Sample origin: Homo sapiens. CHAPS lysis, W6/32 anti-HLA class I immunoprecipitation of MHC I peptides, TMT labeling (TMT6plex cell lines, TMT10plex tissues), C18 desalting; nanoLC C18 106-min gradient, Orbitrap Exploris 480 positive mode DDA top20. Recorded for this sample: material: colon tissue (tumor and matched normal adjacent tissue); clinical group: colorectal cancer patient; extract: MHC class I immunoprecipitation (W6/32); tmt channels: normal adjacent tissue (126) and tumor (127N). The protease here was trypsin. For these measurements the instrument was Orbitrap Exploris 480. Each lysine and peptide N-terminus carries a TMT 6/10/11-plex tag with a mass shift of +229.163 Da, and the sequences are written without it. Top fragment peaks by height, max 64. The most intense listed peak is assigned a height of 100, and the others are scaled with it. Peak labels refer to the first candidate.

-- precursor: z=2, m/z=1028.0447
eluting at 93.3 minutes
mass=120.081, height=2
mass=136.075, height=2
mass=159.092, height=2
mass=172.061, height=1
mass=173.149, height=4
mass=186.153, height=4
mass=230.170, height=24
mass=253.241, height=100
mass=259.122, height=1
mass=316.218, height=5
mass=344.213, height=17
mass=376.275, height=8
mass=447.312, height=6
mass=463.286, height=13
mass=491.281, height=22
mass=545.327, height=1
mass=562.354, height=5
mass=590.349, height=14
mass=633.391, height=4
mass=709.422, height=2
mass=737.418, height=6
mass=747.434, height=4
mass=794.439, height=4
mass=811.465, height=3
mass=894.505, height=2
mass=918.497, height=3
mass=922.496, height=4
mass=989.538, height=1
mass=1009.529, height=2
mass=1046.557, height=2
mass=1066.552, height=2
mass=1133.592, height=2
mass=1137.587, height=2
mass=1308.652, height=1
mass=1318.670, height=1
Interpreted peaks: 376.275 is y1 +K; 447.312 is y2 +A; 633.391 is y3 +W; 747.434 is y4 +N; 918.497 is y6 +GN; 989.538 is y7 +A; 1046.557 is y8 +G; 1133.592 is y9 +S; 1318.670 is y11 +GQ; 344.213 is b1 +N; 491.281 is b2 +F; 590.349 is b3 +V; 737.418 is b4 +F; 794.439 is b5 +G; 922.496 is b6 +Q; 1009.529 is b7 +S; 1066.552 is b8 +G; 1137.587 is b9 +A; 1308.652 is b11 +GN; 316.218 is a1; 463.286 is a2; 562.354 is a3; 709.422 is a4; 894.505 is a6; 120.081 is immonium F; 159.092 is immonium W; 230.170 is tag ion
Sequence: NFVFGQSGAGNNWAK 99%
Chemical formula: C88[13C]8H141N23[15N]2O25
Share of listed intensity explained: 58%
Bonds covered: 13 of 14
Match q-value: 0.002
Termini: one end was not made by the enzyme
Residues the ladder does not order: G10-N11